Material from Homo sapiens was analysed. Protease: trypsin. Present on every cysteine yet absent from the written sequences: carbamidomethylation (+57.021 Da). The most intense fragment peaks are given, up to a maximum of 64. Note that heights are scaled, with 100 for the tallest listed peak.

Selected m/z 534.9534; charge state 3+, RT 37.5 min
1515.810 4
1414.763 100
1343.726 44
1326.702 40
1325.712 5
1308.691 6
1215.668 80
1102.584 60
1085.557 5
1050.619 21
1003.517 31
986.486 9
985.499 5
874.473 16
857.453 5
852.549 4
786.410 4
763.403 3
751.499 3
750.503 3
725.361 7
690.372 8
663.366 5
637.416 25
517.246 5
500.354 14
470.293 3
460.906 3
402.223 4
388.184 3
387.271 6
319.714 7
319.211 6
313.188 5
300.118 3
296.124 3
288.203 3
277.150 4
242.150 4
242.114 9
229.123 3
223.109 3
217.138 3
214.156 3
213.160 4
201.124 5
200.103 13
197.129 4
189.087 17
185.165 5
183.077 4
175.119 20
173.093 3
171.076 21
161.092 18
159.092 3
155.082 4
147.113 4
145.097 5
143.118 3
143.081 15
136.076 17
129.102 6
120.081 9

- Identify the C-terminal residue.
  Arginine, symbol R.

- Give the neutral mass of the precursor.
  1601.838 Da, from (m/z − 1.00728) × 3.

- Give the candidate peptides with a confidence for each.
  - STAQLVEATEELRR [secure]

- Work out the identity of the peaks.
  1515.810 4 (y13)
1414.763 100 (y12)
1343.726 44 (y11)
1326.702 40 (y11-NH3)
1325.712 5 (y11-H2O)
1308.691 6 (unassigned)
1215.668 80 (y10)
1102.584 60 (y9)
1085.557 5 (y9-NH3)
1050.619 21 (unassigned)
1003.517 31 (y8)
986.486 9 (y8-NH3)
985.499 5 (y8-H2O)
874.473 16 (y7)
857.453 5 (y7-NH3)
852.549 4 (unassigned)
786.410 4 (y6-NH3)
763.403 3 (unassigned)
751.499 3 (unassigned)
750.503 3 (unassigned)
725.361 7 (unassigned)
690.372 8 (unassigned)
663.366 5 (y11-H2O^2)
637.416 25 (unassigned)
517.246 5 (unassigned)
500.354 14 (unassigned)
470.293 3 (unassigned)
460.906 3 (unassigned)
402.223 4 (y6^2)
388.184 3 (b4)
387.271 6 (unassigned)
319.714 7 (unassigned)
319.211 6 (unassigned)
313.188 5 (int. AQL)
300.118 3 (unassigned)
296.124 3 (unassigned)
288.203 3 (unassigned)
277.150 4 (unassigned)
242.150 4 (int. QL)
242.114 9 (b3-H2O)
229.123 3 (unassigned)
223.109 3 (unassigned)
217.138 3 (unassigned)
214.156 3 (int. QL-CO)
213.160 4 (int. LV)
201.124 5 (unassigned)
200.103 13 (int. AQ)
197.129 4 (unassigned)
189.087 17 (b2)
185.165 5 (int. LV-CO)
183.077 4 (unassigned)
175.119 20 (y1)
173.093 3 (int. TA)
171.076 21 (b2-H2O)
161.092 18 (a2)
159.092 3 (unassigned)
155.082 4 (int. TA-H2O)
147.113 4 (unassigned)
145.097 5 (int. TA-CO)
143.118 3 (unassigned)
143.081 15 (unassigned)
136.076 17 (unassigned)
129.102 6 (unassigned)
120.081 9 (unassigned)

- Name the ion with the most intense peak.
  That peak, m/z 1414.763, is y12: the last 12 residues (AQLVEATEELRR), charge 1+.

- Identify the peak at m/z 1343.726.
  That's y11 at m/z 1343.726, in other words the last 11 residues (QLVEATEELRR), charge 1+.

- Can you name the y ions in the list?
  y1, y6, y7, y8, y9, y10, y11, y12 and y13.